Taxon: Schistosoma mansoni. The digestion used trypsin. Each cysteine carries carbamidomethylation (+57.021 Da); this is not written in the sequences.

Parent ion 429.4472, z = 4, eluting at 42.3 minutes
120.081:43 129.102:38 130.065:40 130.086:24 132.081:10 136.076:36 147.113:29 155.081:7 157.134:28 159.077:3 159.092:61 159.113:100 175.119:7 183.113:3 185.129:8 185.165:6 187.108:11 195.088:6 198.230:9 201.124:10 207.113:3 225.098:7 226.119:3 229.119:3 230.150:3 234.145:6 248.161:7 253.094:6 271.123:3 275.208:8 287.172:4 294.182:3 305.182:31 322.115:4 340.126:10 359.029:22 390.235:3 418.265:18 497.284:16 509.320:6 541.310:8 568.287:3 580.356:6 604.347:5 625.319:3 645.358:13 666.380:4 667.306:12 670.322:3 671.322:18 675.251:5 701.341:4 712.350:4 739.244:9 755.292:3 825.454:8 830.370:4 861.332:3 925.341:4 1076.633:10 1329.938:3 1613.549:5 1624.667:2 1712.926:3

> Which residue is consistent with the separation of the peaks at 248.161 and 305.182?
The step is 57.021; glycine (G) has residue mass 57.021 and matches it.

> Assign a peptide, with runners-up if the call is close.
SVSDHM[Oxidation]HDWWLGTK (confidence 0.99)

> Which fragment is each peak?
y1	147.113
y2	248.161
y3	305.182
y4	418.265
y5	604.347
b2	187.108
b8	925.341
y1-18	129.102
y1-17	130.086
y2-18	230.150
y3-18	287.172
y4-17^2+	201.124
a2	159.113
int(SDH-18)	322.115
int(SDH)	340.126
immonium W	159.092

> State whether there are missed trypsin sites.
No.

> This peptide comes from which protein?
Malate dehydrogenase (G4V7Z7), residues 249 to 262.